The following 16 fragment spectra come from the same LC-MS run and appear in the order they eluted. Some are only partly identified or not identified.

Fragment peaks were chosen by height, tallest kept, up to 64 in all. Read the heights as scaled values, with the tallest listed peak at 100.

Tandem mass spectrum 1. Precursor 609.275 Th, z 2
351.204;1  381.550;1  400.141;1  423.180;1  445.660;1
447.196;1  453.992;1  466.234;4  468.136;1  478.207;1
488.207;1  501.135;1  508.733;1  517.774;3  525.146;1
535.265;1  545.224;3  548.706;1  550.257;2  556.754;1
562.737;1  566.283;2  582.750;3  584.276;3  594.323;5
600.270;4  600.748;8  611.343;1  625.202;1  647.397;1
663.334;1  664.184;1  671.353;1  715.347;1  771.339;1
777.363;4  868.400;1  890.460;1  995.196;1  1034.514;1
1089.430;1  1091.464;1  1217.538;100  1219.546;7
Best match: SNGEDVKDGFK with a sodium ion in place of a proton (+21.982 Da); the site is not settled
Match probability: 40%
Interpreted peaks: 351.204 is y3 +GFK, 466.234 is y4 +D, 594.323 is y5 +K, 508.733 is y9++, 525.146 is b5, 556.754 is y10-H2O++, 600.270 is p-H2O++, 1217.538 is p

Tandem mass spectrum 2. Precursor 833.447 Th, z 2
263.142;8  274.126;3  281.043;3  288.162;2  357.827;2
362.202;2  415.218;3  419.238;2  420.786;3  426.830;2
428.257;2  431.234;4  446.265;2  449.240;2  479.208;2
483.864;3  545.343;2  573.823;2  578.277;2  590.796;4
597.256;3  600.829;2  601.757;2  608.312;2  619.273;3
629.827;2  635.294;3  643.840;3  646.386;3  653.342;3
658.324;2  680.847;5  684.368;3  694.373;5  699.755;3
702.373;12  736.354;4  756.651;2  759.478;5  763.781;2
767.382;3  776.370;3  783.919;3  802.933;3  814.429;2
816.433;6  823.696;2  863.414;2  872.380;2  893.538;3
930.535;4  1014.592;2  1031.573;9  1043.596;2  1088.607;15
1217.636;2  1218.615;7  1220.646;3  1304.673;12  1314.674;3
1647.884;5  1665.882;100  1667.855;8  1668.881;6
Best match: VYVSEGTGNITVNK[Carbamidomethyl]K
Match probability: 65%
Could also be: VYVSEGTGNITVNKK[Carbamidomethyl] - 5%
The site of the modification is ambiguous.
Interpreted peaks (best match): 446.265 is y3 +NK[Carbamidomethyl]K, 545.343 is y4 +V, 646.386 is y5 +T, 759.478 is y6 +I, 930.535 is y8 +GN, 1031.573 is y9 +T, 1088.607 is y10 +G, 1217.636 is y11 +E, 1304.673 is y12 +S, 702.373 is y13++ +V, 783.919 is y14++ +Y, 263.142 is b2 +VY, 362.202 is b3 +V, 449.240 is b4 +S, 578.277 is b5 +E, 635.294 is b6 +G, 736.354 is b7 +T, 428.257 is y7-H2O++, 643.840 is y12-H2O++, 431.234 is b4-H2O, 1665.882 is p

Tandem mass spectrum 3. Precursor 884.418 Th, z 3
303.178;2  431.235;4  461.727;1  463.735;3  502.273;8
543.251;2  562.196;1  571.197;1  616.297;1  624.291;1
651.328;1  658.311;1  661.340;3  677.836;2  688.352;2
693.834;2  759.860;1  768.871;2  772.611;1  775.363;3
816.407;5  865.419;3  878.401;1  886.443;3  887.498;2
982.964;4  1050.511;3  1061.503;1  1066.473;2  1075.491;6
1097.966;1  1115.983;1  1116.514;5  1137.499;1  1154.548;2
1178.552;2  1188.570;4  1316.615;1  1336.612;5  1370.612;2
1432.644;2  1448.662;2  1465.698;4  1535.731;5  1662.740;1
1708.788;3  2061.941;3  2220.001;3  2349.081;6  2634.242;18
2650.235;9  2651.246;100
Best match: FKQDAANFQSQAQAN[Deamidated]GQQWAQQR
Match probability: 80%
Could also be: FKQDAANFQSQAQANGQ[Deamidated]QWAQQR - 15%
The site of the modification is ambiguous.
Interpreted peaks (best match): 303.178 is y2 +QR, 431.235 is y3 +Q, 502.273 is y4 +A, 688.352 is y5 +W, 816.407 is y6 +Q, 1116.514 is y9 +N[Deamidated]GQ, 658.311 is y11++ +QA, 693.834 is y12++ +A, 865.419 is y15++ +QSQ, 2061.941 is y18 +ANF, 661.340 is b6, 775.363 is b7 +N, 461.727 is b8++ +F, 1050.511 is b9 +Q, 1336.612 is b12 +SQA, 1535.731 is b14 +QA, 1075.491 is b19++, 2349.081 is b21 +AQ, 1115.983 is y20-NH3++, 624.291 is b11-H2O++, 759.860 is b14-NH3++, 1066.473 is b19-H2O++, 878.401 is p-H2O+++, 2651.246 is p

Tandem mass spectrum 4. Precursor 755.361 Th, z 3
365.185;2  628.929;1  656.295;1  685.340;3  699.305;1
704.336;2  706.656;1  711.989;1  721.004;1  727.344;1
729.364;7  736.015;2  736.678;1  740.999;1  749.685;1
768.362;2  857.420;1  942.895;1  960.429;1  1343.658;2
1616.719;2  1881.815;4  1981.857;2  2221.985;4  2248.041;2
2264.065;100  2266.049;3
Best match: GLIVHQGTDDFTTQPTGNAGGR + a sodium ion in place of a proton (+21.982 Da) (site open)
Match probability: 40%
Interpreted peaks: 729.364 is y8, 365.185 is y8++, 857.420 is y9 +Q, 1616.719 is y16, 1881.815 is y18 +HQ, 704.336 is b13++, 768.362 is b14++ +Q, 749.685 is p-NH3+++, 2264.065 is p

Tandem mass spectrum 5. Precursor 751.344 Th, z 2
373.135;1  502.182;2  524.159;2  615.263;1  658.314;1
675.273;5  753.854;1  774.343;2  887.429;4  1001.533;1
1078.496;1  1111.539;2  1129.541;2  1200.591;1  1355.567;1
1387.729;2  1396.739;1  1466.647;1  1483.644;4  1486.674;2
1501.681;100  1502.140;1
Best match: DADAEIIVGGNYDK + a sodium ion in place of a proton (+21.982 Da) (site open)
Match probability: 90%
Interpreted peaks: 675.273 is y6, 774.343 is y7 +V, 887.429 is y8 +I, 1129.541 is y10 +EI, 1200.591 is y11 +A, 658.314 is y12++ +D, 373.135 is b4, 502.182 is b5 +E, 615.263 is b6 +I, 1355.567 is b13, 1111.539 is y10-H2O, 1501.681 is p

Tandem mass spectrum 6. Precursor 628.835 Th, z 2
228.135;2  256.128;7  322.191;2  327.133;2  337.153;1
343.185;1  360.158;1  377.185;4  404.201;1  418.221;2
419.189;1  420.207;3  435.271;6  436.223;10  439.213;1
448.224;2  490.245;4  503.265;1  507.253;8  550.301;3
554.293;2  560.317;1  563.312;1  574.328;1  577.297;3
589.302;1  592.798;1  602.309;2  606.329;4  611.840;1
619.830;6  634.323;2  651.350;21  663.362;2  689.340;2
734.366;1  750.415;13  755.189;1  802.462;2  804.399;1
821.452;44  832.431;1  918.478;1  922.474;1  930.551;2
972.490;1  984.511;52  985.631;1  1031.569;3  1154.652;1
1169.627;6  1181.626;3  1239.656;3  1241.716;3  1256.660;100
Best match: SK[Carbamidomethyl]YAVTDLFR
Match probability: 85%
Mods: carbamidomethylation on K2
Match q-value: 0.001
Order not fixed by the main ion series: F9-R10
Interpreted peaks: 322.191 is y2 +FR, 435.271 is y3 +L, 550.301 is y4 +D, 651.350 is y5 +T, 750.415 is y6 +V, 821.452 is y7 +A, 984.511 is y8 +Y, 1169.627 is y9 +K[Carbamidomethyl], 436.223 is b3 +SK[Carbamidomethyl]Y, 507.253 is b4 +A, 606.329 is b5 +V, 634.323 is y5-NH3, 256.128 is b2-NH3, 419.189 is b3-NH3, 589.302 is b5-NH3, 804.399 is b7-H2O, 619.830 is p-H2O++, 1256.660 is p

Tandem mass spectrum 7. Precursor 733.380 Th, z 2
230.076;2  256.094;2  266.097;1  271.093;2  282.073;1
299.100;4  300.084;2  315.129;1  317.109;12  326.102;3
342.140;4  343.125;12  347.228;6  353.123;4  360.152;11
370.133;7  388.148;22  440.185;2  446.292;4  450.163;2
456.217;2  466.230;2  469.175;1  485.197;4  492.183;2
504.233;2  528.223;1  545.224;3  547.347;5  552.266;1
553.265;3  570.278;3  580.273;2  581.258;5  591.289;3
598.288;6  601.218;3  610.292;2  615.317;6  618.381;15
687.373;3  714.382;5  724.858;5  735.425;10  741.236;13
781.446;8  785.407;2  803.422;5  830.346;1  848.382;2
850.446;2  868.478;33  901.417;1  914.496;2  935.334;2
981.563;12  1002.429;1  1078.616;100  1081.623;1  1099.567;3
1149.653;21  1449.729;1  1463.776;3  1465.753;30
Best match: SN[Deamidated]NAPISYATVSIK
Match probability: 40%
Could also be: SNN[Deamidated]APISYATVSIK - 30%; SNN[Deamidated]APISYATVSLK - 30%
Interpreted peaks (best match): 347.228 is y3 +SIK, 446.292 is y4 +V, 547.347 is y5 +T, 618.381 is y6 +A, 781.446 is y7 +Y, 868.478 is y8 +S, 981.563 is y9 +I, 1078.616 is y10 +P, 1149.653 is y11 +A, 317.109 is b3 +SN[Deamidated]N, 388.148 is b4 +A, 485.197 is b5 +P, 598.288 is b6 +I, 848.382 is b8 +SY, 299.100 is b3-H2O, 300.084 is b3-NH3, 370.133 is b4-H2O, 580.273 is b6-H2O, 581.258 is b6-NH3, 901.417 is b9-H2O, 360.152 is a4, 724.858 is p-NH3++, 1465.753 is p, 230.076 is internal-N[Deamidated]N

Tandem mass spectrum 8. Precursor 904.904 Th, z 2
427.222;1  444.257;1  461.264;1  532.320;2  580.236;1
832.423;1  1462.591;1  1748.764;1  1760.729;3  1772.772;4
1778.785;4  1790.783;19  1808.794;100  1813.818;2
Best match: SPIEESFYDNAANLSK with an aluminium ion in place of three protons (+23.958 Da); the site is not settled
Match probability: 40%
Interpreted peaks: 461.264 is y4, 832.423 is y8, 427.222 is b4, 1462.591 is b13, 1808.794 is p

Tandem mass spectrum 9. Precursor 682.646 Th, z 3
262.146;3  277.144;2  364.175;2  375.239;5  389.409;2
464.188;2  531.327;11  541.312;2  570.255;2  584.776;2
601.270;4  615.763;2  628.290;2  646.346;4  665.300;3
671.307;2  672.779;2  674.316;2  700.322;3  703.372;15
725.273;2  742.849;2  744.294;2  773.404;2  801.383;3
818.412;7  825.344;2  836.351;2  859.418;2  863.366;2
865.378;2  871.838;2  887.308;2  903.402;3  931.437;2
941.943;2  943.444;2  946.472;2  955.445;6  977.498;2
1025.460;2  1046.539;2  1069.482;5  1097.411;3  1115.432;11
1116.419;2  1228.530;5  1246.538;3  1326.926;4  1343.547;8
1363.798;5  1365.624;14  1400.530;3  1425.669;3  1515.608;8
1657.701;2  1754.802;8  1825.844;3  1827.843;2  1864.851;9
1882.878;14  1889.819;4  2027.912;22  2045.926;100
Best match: YGAGDVHYLDLDGDGVISR + an aluminium ion in place of three protons (+23.958 Da) (site open)
Match probability: 90%
Interpreted peaks: 262.146 is y2 +SR, 375.239 is y3 +I, 531.327 is y5 +GV, 646.346 is y6 +D, 703.372 is y7 +G, 818.412 is y8 +D, 1754.802 is y16, 1825.844 is y17 +A, 1882.878 is y18 +G, 941.943 is y18++, 628.290 is y18+++, 464.188 is b5, 700.322 is b7 +VH, 863.366 is b8 +Y, 1115.432 is b10 +LD[Cation:Al], 1228.530 is b11 +L, 1343.547 is b12 +D, 1515.608 is b14 +GD, 836.351 is b16++ +GV, 801.383 is y8-NH3, 665.300 is y12-NH3++, 1864.851 is y18-H2O, 1097.411 is b10-H2O, 2045.926 is p

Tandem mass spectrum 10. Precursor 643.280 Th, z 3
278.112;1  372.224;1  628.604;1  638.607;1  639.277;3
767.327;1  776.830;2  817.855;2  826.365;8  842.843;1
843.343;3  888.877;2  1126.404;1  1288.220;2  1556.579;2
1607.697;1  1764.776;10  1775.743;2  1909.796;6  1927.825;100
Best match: no peptide assigned

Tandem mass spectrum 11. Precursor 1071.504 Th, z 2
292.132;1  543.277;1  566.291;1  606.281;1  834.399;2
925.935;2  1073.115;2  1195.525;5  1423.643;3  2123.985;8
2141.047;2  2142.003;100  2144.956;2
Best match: YQISNLDLN[Deamidated]GDDQVDYLR
Match probability: 80%
Could also be: YQISNLDLNGDDQ[Deamidated]VDYLR - 10%
The site of the modification is ambiguous.
Interpreted peaks (best match): 566.291 is y4, 1195.525 is y10, 1423.643 is y12 +DL, 925.935 is y16++, 292.132 is b2 +YQ, 606.281 is b5 +ISN, 834.399 is b7 +LD, 2142.003 is p

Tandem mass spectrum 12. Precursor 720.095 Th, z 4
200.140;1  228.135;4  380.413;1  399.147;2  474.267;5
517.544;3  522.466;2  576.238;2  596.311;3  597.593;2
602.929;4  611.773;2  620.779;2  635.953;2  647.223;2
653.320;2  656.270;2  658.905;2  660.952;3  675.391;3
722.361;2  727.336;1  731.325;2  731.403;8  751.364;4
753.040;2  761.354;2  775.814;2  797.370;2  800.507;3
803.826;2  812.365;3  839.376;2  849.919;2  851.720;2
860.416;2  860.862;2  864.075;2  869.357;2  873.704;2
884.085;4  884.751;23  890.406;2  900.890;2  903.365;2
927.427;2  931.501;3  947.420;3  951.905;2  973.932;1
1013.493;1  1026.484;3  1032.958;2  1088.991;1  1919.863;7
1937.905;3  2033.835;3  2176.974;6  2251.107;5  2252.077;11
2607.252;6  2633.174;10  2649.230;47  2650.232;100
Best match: no confident match

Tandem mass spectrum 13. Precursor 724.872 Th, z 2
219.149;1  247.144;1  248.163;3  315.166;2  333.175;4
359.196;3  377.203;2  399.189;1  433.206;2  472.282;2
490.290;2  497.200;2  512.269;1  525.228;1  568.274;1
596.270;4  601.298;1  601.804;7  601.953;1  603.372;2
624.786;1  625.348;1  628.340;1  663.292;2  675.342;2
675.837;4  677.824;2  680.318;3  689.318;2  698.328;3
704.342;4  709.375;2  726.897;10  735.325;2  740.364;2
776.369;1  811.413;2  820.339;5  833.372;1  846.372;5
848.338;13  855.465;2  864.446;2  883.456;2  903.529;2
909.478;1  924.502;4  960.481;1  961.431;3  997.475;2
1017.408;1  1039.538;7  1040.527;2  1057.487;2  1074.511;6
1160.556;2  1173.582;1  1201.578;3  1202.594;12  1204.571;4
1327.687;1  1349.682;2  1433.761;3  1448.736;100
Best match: VFYDAIDIIETK with a sodium ion in place of a proton (+21.982 Da) (unlocalised)
Match probability: 90%
Interpreted peaks: 248.163 is y2 +TK, 377.203 is y3 +E, 490.290 is y4 +I, 603.372 is y5 +I, 924.502 is y8 +AID[Cation:Na], 1039.538 is y9 +D, 1202.594 is y10 +Y, 601.804 is y10++, 1349.682 is y11 +F, 675.342 is y11++, 247.144 is b2 +VF, 525.228 is b4 +YD, 596.270 is b5 +A, 846.372 is b7 +ID[Cation:Na], 1201.578 is b10 +IIE, 359.196 is y3-H2O, 472.282 is y4-H2O, 219.149 is a2, 568.274 is a5, 1173.582 is a10, 1448.736 is p

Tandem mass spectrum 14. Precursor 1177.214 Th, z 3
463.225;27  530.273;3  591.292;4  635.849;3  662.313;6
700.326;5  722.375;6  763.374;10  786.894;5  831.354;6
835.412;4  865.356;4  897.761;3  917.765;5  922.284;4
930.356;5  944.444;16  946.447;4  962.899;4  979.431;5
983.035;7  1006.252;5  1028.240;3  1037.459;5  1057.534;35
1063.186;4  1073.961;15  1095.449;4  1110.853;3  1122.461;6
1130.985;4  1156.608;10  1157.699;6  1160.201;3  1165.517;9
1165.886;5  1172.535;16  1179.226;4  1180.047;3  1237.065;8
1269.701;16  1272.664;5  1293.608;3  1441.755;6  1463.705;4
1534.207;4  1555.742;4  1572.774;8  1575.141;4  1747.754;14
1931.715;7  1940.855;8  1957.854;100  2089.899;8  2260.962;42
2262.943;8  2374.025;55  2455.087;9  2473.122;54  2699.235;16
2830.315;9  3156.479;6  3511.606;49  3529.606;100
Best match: AIGQSNEMLIVIDGMPIN[Ammonia-loss]NGNNTNDGTTAQSSGGR
Match probability: 5%
Could also be: AIGQSNEMLIVIDGMPINN[Ammonia-loss]GNNTNDGTTAQSSGGR - 5%; AIGQSNEMLIVIDGMPINNGN[Ammonia-loss]NTNDGTTAQSSGGR - 5%; AIGQSNEMLIVIDGMPINNGNN[Ammonia-loss]TNDGTTAQSSGGR - 5%
The site of the modification is ambiguous.
Interpreted peaks (best match): 463.225 is y5, 591.292 is y6 +Q, 662.313 is y7 +A, 763.374 is y8 +T, 1747.754 is y18, 1957.854 is y20 +PI, 979.431 is y20++, 2260.962 is y23 +DGM, 1130.985 is y23++, 2374.025 is y24 +I, 2473.122 is y25 +V, 1237.065 is y25++, 1293.608 is y26++ +I, 2699.235 is y27 +L, 2830.315 is y28 +M, 700.326 is b7, 831.354 is b8 +M, 944.444 is b9 +L, 1057.534 is b10 +I, 1156.608 is b11 +V, 1269.701 is b12 +I, 1441.755 is b14 +DG, 1572.774 is b15 +M, 865.356 is y18-H2O++, 1940.855 is y20-NH3, 1122.461 is y23-NH3++, 2455.087 is y25-H2O, 1555.742 is b15-NH3

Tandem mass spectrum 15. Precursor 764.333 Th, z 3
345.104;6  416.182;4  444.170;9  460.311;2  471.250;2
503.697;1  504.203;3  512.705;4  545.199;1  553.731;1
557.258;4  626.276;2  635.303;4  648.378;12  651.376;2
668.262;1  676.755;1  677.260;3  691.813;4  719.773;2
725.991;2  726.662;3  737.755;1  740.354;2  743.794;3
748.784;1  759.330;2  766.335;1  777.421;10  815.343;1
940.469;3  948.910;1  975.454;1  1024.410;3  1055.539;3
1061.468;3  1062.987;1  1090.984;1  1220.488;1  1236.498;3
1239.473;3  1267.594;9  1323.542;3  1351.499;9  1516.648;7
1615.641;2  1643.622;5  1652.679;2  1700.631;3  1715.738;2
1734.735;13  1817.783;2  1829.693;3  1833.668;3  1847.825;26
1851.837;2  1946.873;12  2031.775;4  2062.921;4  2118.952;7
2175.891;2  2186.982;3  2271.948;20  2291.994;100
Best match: DGGDVISLVNP[Oxidation]DDYEGMTVLK plus a calcium ion in place of two protons (+37.947 Da), site not determined
Match probability: 35%
Interpreted peaks: 460.311 is y4, 648.378 is y6 +GM, 777.421 is y7 +E, 940.469 is y8 +Y, 1734.735 is y15, 1847.825 is y16 +I, 1946.873 is y17 +V, 2118.952 is y19 +GD, 725.991 is y20+++ +G, 345.104 is b4, 444.170 is b5 +V, 557.258 is b6 +I, 1236.498 is b12, 1351.499 is b13 +D, 1643.622 is b15 +YE, 1700.631 is b16 +G, 2031.775 is b19 +MTV, 1516.648 is y13-H2O, 815.343 is y14-H2O++, 626.276 is b7-H2O, 1615.641 is a15

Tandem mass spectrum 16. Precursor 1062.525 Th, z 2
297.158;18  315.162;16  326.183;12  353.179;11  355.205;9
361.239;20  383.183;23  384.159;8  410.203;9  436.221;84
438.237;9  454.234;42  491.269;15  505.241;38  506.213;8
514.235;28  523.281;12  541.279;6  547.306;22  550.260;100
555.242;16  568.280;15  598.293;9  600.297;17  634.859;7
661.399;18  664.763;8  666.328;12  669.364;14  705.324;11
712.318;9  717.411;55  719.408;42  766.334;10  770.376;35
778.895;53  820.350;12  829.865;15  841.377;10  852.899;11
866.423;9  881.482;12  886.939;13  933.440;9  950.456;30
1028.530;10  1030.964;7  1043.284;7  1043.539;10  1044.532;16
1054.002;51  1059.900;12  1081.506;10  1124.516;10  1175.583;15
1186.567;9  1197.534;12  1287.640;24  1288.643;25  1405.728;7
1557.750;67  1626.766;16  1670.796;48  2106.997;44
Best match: GN[Ammonia-loss]VVTNPGDLMYYGIDATIK
Match probability: 35%
Interpreted peaks: 361.239 is y3 +TIK, 547.306 is y5 +DA, 717.411 is y7 +GI, 1043.539 is y9 +YY, 1287.640 is y11 +LM, 778.895 is y14++ +PGD, 1670.796 is y15 +N, 353.179 is b4, 454.234 is b5 +T, 568.280 is b6 +N, 950.456 is b10, 1081.506 is b11 +M, 770.376 is y14-NH3++, 436.221 is b5-H2O, 550.260 is b6-H2O, 705.324 is b8-NH3, 820.350 is b9-NH3, 933.440 is b10-NH3, 1054.002 is p-NH3++, 514.235 is internal-PGDLM, 1288.643 is y11 isotope

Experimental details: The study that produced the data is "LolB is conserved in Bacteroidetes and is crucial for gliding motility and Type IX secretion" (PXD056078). Sample from Flavobacterium johnsoniae. Digestion of the proteins employed trypsin. These spectra were measured on timsTOF Pro.